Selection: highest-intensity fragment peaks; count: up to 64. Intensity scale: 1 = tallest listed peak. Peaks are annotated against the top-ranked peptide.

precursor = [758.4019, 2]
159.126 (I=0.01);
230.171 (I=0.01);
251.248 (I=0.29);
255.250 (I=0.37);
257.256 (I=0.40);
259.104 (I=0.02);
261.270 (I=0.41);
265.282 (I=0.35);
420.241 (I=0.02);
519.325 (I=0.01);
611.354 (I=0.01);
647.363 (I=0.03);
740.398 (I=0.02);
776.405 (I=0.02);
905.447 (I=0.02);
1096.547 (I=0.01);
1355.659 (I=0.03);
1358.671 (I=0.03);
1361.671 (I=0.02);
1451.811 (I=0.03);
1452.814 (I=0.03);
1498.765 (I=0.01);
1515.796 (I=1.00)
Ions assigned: 420.241 b1 | 611.354 y2 | 647.363 b3 | 740.398 y3 | 776.405 b4 | 905.447 b5 | 1096.547 y6 | 1515.796 prec
Call: [TMTpro]-DVQEEC[Carbamidomethyl]K[TMTpro] 0.90
Modified residues: a TMTpro tag on the N-terminus, carbamidomethylation on C6 and a TMTpro tag on K7
Matched intensity: 36%
Cleavages seen: 4 of 6
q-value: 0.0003
Neutral mass: 1514.789 Da
Order not shown by the fragments: V2-Q3, C6-K7

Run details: The biological source of the sample is Cricetulus griseus. Sample details: run type: fraction series; strain: CHO-K1 GS; material: cells; extract: tryptic peptides, high pH reversed-phase fraction; fraction: fraction 1. Digestion enzyme: trypsin. For these measurements the instrument was timsTOF Pro.